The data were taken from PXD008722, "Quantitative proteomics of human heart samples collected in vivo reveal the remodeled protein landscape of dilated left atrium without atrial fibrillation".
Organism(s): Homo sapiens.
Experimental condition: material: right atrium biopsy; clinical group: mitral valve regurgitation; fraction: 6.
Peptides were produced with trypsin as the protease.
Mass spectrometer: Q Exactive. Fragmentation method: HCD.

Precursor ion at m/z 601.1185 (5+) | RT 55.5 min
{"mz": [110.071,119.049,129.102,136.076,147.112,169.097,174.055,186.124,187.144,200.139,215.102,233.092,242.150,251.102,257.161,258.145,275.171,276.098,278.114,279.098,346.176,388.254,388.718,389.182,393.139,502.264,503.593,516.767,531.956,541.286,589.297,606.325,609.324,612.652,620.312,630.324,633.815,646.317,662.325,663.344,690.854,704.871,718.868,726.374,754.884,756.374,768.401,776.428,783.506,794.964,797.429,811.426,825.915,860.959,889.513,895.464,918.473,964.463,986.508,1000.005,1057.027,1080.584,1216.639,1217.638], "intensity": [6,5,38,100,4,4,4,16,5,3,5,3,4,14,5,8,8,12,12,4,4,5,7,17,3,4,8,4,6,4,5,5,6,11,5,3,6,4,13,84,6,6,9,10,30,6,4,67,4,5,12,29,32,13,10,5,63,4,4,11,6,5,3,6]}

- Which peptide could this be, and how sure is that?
  GKPEAHFSLIHYAGIVDYNIIGW[Dioxidation]LQK
Probability correct: 0.90

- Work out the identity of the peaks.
  110.071 [H immonium]; 129.102 [y1-H2O]; 136.076 [Y immonium]; 147.112 [y1]; 169.097 [b2-NH3]; 186.124 [b2]; 215.102 [internal VD]; 242.150 [internal LQ]; 251.102 [internal DY-CO]; 257.161 [y2-H2O]; 258.145 [y2-NH3]; 275.171 [y2]; 276.098 [internal GW[Dioxidation]]; 278.114 [internal YN]; 279.098 [internal DY]; 388.254 [y3]; 388.718 [y6^2]; 389.182 [internal IGW[Dioxidation]]; 393.139 [internal DYN]; 502.264 [internal IIGW[Dioxidation]]; 503.593 [b14^3]; 541.286 [b15^3]; 589.297 [y4-NH3]; 606.325 [y4]; 609.324 [b11^2]; 612.652 [b17^3]; 620.312 [b6]; 646.317 [y5-NH3]; 663.344 [y5]; 690.854 [b12^2]; 726.374 [b13^2]; 754.884 [b14^2]; 776.428 [y6]; 811.426 [b15^2]; 860.959 [b16^2]; 889.513 [y7]; 918.473 [b17^2]; 1000.005 [b18^2]; 1057.027 [b19^2]; 1080.584 [b10]; 1217.638 [b11]